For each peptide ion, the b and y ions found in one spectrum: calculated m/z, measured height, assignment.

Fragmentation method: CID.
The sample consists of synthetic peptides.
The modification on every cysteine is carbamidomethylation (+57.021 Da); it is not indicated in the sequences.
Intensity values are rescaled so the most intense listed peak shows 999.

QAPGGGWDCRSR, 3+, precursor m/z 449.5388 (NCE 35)
175.119	8	y1
200.103	66	b2
262.151	2	y2
289.645	178	y4 2+
297.156	10	b3
347.158	41	y5 2+
354.177	1	b4
411.199	318	b5
418.252	18	y3
440.198	428	y6 2+
468.709	64	y7 2+
497.220	56	y8 2+
525.730	165	y9 2+
574.257	999	y10 2+
578.283	6	y4
586.749	3	b11 2+
609.775	87	y11 2+
654.299	4	b7
693.310	3	y5
769.326	47	b8

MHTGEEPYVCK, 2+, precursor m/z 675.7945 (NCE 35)
269.107	500	b2
307.143	115	y2
370.154	142	b3
398.189	1	y6 2+
406.212	47	y3
427.176	15	b4
473.192	4	b8 2+
491.221	4	y8 2+
556.218	70	b5
569.275	10	y4
602.742	15	b10 2+
610.274	246	y10 2+
685.261	80	b6
782.314	2	b7
795.371	137	y6
924.413	47	y7
945.377	47	b8
981.435	485	y8
1044.446	203	b9
1082.482	999	y9
1204.476	64	b10
1219.541	14	y10

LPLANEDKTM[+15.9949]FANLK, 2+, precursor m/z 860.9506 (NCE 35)
260.197	39	y2
324.228	65	b3
374.240	114	y3
395.265	163	b4
441.240	50	b8 2+
445.277	135	y4
484.765	22	y8 2+
509.308	86	b5
542.279	94	y9 2+
565.282	9	b10 2+
592.345	201	y5
638.351	154	b6
663.822	84	y11 2+
674.334	32	b12 2+
699.340	319	y12 2+
731.356	132	b13 2+
739.381	173	y6
753.378	693	b7
755.882	429	y13 2+
787.898	608	b14 2+
804.409	999	y14 2+
840.428	345	y7
881.473	177	b8
968.523	390	y8
982.520	99	b9
1083.550	310	y9
1129.556	166	b10
1212.593	234	y10
1276.624	117	b11
1326.636	347	y11
1347.661	129	b12
1397.673	184	y12
1461.704	83	b13
1510.757	163	y13
1574.788	59	b14

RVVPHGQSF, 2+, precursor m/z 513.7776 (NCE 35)
166.086	32	y1
253.118	66	y2
256.177	42	b2
295.182	97	b5 2+
323.693	100	b6 2+
355.245	999	b3
381.177	27	y3
386.193	4	y7 2+
387.722	755	b7 2+
431.238	677	b8 2+
435.727	36	y8 2+
438.198	59	y4
452.298	70	b4
575.257	29	y5
589.357	480	b5
646.378	138	b6
672.310	795	y6
771.378	32	y7
774.437	73	b7
861.469	30	b8
870.447	5	y8

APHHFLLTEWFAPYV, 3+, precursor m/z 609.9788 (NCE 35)
222.111	1	b4 2+
281.150	30	y2
306.156	1	b3
352.187	3	b6 2+
378.202	247	y3
408.729	17	b7 2+
443.215	3	b4
449.239	35	y4
459.253	15	b8 2+
523.775	47	b9 2+
590.283	5	b5
596.308	16	y5
616.814	7	b10 2+
690.348	108	b11 2+
703.367	6	b6
725.867	999	b12 2+
774.393	167	b13 2+
782.387	15	y6
816.452	7	b7
830.420	3	y13 2+
855.925	759	b14 2+
878.946	2	y14 2+
911.430	6	y7
917.499	5	b8
1012.477	4	y8
1046.542	3	b9
1125.562	2	y9
1232.621	1	b10
1379.690	1	b11
1450.727	1	b12

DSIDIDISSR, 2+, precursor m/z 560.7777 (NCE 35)
175.119	56	y1
203.066	63	b2
262.151	166	y2
289.151	7	y5 2+
316.150	94	b3
349.183	450	y3
403.206	10	y7 2+
431.177	251	b4
459.748	337	y8 2+
462.267	169	y4
503.264	93	y9 2+
544.261	531	b5
577.294	958	y5
659.288	134	b6
690.378	388	y6
772.372	246	b7
805.405	999	y7
859.404	147	b8
918.489	206	y8
946.436	26	b9
1005.521	6	y9

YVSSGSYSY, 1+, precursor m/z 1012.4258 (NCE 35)
350.171	31	b3
432.177	52	y3
437.203	29	b4
494.225	48	b5
519.209	31	y4
576.230	75	y5
581.257	183	b6
663.262	343	y6
744.320	496	b7
750.294	999	y7
831.352	522	b8
849.362	40	y8

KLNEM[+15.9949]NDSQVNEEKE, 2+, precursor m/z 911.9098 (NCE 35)
276.155	103	y2
356.229	48	b3
405.198	162	y3
431.192	3	b7 2+
438.209	5	y7 2+
485.272	84	b4
534.241	94	y4
538.737	12	b9 2+
539.238	5	y9 2+
588.272	27	b10 2+
596.260	18	y10 2+
632.307	51	b5
645.293	12	b11 2+
648.284	527	y5
669.778	34	y11 2+
709.814	131	b12 2+
734.299	35	y12 2+
746.350	58	b6
747.352	301	y6
774.336	69	b13 2+
791.320	39	y13 2+
838.383	92	b14 2+
847.862	247	y14 2+
861.377	855	b7
875.411	93	y7
948.409	103	b8
962.443	999	y8
1076.468	320	b9
1077.469	207	y9
1175.536	709	b10
1191.512	187	y10
1289.579	255	b11
1338.548	218	y11
1418.622	404	b12
1467.590	77	y12
1547.664	493	b13
1581.633	120	y13
1675.759	5	b14
1694.717	46	y14

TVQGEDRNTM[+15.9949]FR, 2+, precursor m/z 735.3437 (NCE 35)
322.187	187	y2
329.182	57	b3
386.203	36	b4
420.711	999	y6 2+
469.223	113	y3
478.224	533	y7 2+
515.246	47	b5
542.746	13	y8 2+
570.270	92	y4
571.256	123	y9 2+
574.754	59	b10 2+
630.273	319	b6
635.286	39	y10 2+
648.288	53	b11 2+
684.313	248	y5
786.374	100	b7
840.414	415	y6
900.417	99	b8
955.441	89	y7
1001.465	125	b9
1084.484	97	y8
1148.500	160	b10
1269.564	9	y10
1295.568	178	b11

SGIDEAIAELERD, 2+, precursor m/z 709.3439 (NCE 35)
258.145	20	b3
290.146	104	y2
373.172	70	b4
419.188	195	y3
423.222	3	y7 2+
458.740	2	y8 2+
502.214	49	b5
523.262	2	y9 2+
532.273	327	y4
573.251	204	b6
580.775	8	y10 2+
637.317	29	y11 2+
642.825	999	b12 2+
661.315	408	y5
686.336	407	b7
732.352	869	y6
757.373	218	b8
845.436	394	y7
886.415	201	b9
916.473	221	y8
999.499	174	b10
1045.516	85	y9
1128.542	162	b11
1160.543	135	y10
1273.627	3	y11
1284.643	1	b12

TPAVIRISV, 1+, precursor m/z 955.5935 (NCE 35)
270.145	44	b3
318.202	10	y3
369.213	270	b4
474.303	105	y4
482.297	198	b5
587.388	137	y5
638.398	999	b6
686.456	127	y6
751.482	290	b7
757.493	493	y7
838.515	593	b8
854.546	392	y8

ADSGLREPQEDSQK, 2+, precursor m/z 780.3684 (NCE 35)
274.103	1	b3
275.171	6	y2
331.125	5	b4
362.203	93	y3
365.180	1	b7 2+
416.196	3	y7 2+
444.209	9	b5
477.230	51	y4
542.257	6	b10 2+
558.768	10	y9 2+
599.770	12	b11 2+
600.310	53	b6
606.273	27	y5
615.310	9	y10 2+
643.286	15	b12 2+
643.820	25	y11 2+
687.336	999	y12 2+
707.316	11	b13 2+
729.353	99	b7
734.332	5	y6
744.850	23	y13 2+
826.405	11	b8
831.384	104	y7
954.464	51	b9
960.427	28	y8
1083.506	91	b10
1116.528	20	y9
1198.533	185	b11
1229.612	13	y10
1285.566	37	b12
1286.634	14	y11
1413.624	57	b13